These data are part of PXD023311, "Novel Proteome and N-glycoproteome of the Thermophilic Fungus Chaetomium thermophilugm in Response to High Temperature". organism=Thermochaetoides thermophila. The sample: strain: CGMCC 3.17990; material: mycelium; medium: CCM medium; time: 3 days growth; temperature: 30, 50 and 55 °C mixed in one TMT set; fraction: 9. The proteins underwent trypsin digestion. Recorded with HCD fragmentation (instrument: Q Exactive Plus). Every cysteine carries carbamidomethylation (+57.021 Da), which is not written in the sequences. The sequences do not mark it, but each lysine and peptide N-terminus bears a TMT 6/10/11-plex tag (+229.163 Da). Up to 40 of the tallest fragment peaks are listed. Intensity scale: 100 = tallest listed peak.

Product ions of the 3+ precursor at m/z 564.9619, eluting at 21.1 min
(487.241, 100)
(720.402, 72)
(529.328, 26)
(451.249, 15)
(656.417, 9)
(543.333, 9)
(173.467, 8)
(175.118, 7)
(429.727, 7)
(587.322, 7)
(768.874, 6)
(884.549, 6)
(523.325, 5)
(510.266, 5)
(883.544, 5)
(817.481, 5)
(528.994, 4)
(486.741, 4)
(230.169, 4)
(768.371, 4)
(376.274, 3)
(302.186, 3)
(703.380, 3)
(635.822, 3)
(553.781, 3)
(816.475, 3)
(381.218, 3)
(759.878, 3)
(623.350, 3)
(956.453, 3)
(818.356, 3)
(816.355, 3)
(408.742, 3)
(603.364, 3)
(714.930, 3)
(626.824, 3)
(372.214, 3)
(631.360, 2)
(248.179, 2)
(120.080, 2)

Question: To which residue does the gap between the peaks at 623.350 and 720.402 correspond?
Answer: That is a gap of 97.052, so it matches proline (P) (residue mass 97.053).

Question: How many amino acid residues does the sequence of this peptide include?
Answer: 12 residues.

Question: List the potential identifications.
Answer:
1. ELDRDDPLSFTR (99%)

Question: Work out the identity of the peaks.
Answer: 120.080 imm. F, 175.118 y(1)+, 230.169 intact tag, 372.214 b(4)++, 429.727 b(5)++, 487.241 b(6)++, 510.266 y(4)+, 553.781 y(9)++, 587.322 b(3)+, 623.350 y(5)+, 626.824 b(9)-H2O++, 635.822 b(9)++, 703.380 y(6)-NH3+, 720.402 y(6)+, 759.878 b(11)++, 956.453 b(6)-NH3+